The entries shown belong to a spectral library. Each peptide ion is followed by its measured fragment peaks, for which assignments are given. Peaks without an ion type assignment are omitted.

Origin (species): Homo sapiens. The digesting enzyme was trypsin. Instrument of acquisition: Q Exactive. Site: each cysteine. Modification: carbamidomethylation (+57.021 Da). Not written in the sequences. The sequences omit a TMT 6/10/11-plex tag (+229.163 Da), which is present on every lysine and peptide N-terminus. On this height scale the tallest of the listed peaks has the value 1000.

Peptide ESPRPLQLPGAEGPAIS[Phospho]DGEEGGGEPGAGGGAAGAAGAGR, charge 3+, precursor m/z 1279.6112
peak 112.09 123 = immonium R-17
peak 155.08 307 = internal PG
peak 158.09 121 = y1-17
peak 169.10 118 = internal PA
peak 175.12 194 = y1
peak 226.12 223 = internal PGA
peak 230.17 601 = whole tag
peak 331.22 144 = a1
peak 355.16 105 = internal PGAE
peak 359.21 346 = b1
peak 360.20 170 = y4
peak 428.23 215 = b2-18
peak 431.24 195 = y5
peak 446.24 178 = b2
peak 519.30 127 = b7^2+
peak 549.28 116 = y15^2+
peak 559.29 352 = y7
peak 630.33 195 = y8
peak 682.37 123 = b4-17
peak 688.40 127 = b11^2+
peak 688.90 145 = b11^2+ 13C
peak 752.92 240 = b12^2+
peak 758.39 150 = y10
peak 781.43 271 = b13^2+
peak 815.41 170 = y11
peak 872.43 359 = y12
peak 892.51 111 = b6-17
peak 943.47 176 = y13
peak 1000.49 115 = y14
peak 1097.54 1000 = y15
peak 1122.68 223 = a8
peak 1133.65 146 = b8-17
peak 1150.67 172 = b8
peak 1397.65 189 = y19
peak 1504.82 130 = b12
peak 1712.76 104 = y22
Confidence in the match: 99%

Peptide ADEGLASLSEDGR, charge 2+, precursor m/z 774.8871
peak 112.09 110 = immonium R-17
peak 158.09 243 = y1-17
peak 159.08 33 = internal AS
peak 175.12 281 = y1
peak 201.12 38 = internal SL
peak 215.11 100 = y2-17
peak 217.08 50 = internal SE
peak 230.17 686 = whole tag
peak 232.14 1000 = y2
peak 245.08 43 = internal DE
peak 273.21 134 = a1
peak 301.21 75 = b1
peak 302.10 42 = internal DEG
peak 330.14 53 = y3-17
peak 332.11 37 = internal SED
peak 347.17 125 = y3
peak 416.23 341 = b2
peak 517.28 75 = a3
peak 545.28 142 = b3
peak 563.24 46 = y5
peak 602.30 260 = b4
peak 676.33 41 = y6
peak 687.39 167 = a5
peak 715.38 260 = b5
peak 758.42 34 = a6
peak 763.36 49 = y7
peak 786.42 210 = b6
peak 834.40 55 = y8
peak 845.46 40 = a7
peak 855.44 107 = b7-18
peak 873.45 174 = b7
peak 968.52 34 = b8-18
peak 1004.50 115 = y10
peak 1073.57 38 = b9
peak 1115.53 47 = y11-18
peak 1133.54 214 = y11
peak 1248.56 54 = y12
peak 1317.63 72 = b11
Confidence in the match: 99%

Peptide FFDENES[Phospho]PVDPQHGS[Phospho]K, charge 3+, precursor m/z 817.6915
peak 110.07 387 = immonium H
peak 120.08 94 = immonium F
peak 230.17 1000 = whole tag
peak 312.16 55 = internal PVD
peak 320.19 179 = y4-98^2+
peak 349.24 71 = a1
peak 369.18 85 = y4^2+
peak 376.27 646 = y1
peak 377.24 154 = b1
peak 432.75 91 = y6-98^2+
peak 445.30 183 = y2-98
peak 502.32 513 = y3-98
peak 524.31 84 = b2
peak 639.33 430 = b3
peak 639.38 224 = y4-98
peak 768.37 223 = b4
peak 864.49 203 = y6-98
peak 882.42 188 = b5
peak 1080.49 159 = b7-98
peak 1391.63 103 = b10-98
Confidence in the match: 99%

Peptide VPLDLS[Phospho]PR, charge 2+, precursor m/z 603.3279
peak 112.09 35 = immonium R-17
peak 157.11 23 = y1-18
peak 158.09 52 = y1-17
peak 175.12 224 = y1
peak 183.15 66 = internal PL-28
peak 211.14 29 = internal PL
peak 230.17 1000 = whole tag
peak 254.16 25 = y2-18
peak 255.14 89 = y2-17
peak 272.17 417 = y2
peak 301.24 497 = a1
peak 326.17 138 = internal PLD
peak 329.24 497 = b1
peak 341.19 40 = y3-98
peak 426.29 30 = b2
peak 454.28 600 = y4-98
peak 511.38 16 = a3
peak 539.37 53 = b3
peak 554.34 198 = parent-98^2+
peak 569.30 28 = y5-98
peak 654.40 331 = b4
peak 682.38 25 = y6-98
peak 779.44 386 = y7-98
peak 836.51 38 = b6-98
Confidence in the match: 99%